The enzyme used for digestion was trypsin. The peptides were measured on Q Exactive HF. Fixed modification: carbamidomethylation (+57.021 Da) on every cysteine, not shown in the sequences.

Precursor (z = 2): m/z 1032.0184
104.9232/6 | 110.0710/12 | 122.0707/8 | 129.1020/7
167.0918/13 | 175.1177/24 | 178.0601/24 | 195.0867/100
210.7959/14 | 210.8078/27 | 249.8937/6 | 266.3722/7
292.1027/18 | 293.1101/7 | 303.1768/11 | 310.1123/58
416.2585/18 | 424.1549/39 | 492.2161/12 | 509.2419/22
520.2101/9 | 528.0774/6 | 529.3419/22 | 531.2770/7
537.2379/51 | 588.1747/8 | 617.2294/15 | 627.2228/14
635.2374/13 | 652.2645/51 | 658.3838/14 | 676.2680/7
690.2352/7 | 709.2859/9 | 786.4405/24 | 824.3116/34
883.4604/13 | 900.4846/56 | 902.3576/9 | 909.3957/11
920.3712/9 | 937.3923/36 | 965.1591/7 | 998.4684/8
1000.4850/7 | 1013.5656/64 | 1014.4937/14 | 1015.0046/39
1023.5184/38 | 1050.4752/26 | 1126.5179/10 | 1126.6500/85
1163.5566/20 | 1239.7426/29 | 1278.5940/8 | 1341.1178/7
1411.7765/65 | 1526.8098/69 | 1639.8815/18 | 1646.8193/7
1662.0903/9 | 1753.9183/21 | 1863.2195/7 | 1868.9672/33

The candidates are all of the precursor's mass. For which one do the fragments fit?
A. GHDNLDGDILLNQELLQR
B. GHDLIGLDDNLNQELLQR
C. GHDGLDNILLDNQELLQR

Candidate A: GHDNLDGDILLNQELLQR.

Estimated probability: 0.90
What each peak is: y1 at 175.1177, y2 at 303.1768, y3 at 416.2585, y4 at 529.3419, y5 at 658.3838, y6 at 786.4405, y7 at 900.4846, y8 at 1013.5656, y9 at 1126.6500, y10 at 1239.7426, y12 at 1411.7765, y13 at 1526.8098, y14 at 1639.8815, y15 at 1753.9183, y16 at 1868.9672, b2 at 195.0867, b3 at 310.1123, b4 at 424.1549, b5 at 537.2379, b6 at 652.2645, b7 at 709.2859, b8 at 824.3116, b9 at 937.3923, b10 at 1050.4752, b11 at 1163.5566, y7-NH3 at 883.4604, b3-H2O at 292.1027, b5-NH3 at 520.2101, b6-NH3 at 635.2374, b9-NH3 at 920.3712, a2 at 167.0918, a5 at 509.2419, a9 at 909.3957, p-NH3++ at 1023.5184, Imm-H at 110.0710